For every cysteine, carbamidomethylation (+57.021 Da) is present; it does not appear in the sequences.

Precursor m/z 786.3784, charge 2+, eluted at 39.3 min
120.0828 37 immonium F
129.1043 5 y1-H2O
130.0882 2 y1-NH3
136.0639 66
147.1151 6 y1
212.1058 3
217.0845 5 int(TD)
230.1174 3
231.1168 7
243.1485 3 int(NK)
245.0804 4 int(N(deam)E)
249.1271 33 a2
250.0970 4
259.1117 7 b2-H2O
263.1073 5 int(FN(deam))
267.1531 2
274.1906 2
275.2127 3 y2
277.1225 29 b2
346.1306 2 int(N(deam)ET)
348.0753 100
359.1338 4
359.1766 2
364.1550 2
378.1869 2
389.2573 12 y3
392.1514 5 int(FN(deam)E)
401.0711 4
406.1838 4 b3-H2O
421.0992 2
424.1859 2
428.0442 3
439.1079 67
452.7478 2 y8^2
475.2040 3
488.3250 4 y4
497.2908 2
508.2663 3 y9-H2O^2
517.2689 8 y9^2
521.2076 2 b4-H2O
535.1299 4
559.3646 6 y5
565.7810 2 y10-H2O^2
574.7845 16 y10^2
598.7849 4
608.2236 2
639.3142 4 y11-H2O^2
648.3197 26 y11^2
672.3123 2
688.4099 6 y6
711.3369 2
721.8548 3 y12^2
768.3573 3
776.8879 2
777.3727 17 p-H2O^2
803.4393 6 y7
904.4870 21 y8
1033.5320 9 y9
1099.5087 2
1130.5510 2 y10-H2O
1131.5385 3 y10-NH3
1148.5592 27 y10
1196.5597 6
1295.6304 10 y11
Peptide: EFFN(deam)ETDEAVNKK (99%)
Modified residues: deamidation on N4; Share of listed intensity explained: 53%; Backbone bonds with an ion: 12 of 12; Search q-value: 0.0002; Taxon: Brochothrix thermosphacta; Precursor neutral mass: 1570.742 Da

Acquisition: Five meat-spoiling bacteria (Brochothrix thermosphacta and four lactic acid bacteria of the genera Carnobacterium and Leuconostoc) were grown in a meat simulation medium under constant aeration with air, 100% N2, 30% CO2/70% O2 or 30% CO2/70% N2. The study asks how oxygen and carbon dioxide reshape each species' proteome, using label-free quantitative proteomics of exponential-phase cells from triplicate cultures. Conditions of this sample: material: bacterial cells; medium: meat simulation medium; time: exponential growth phase. The protease here was trypsin. The instrument in this experiment was Q Exactive HF-X; ions were fragmented by HCD.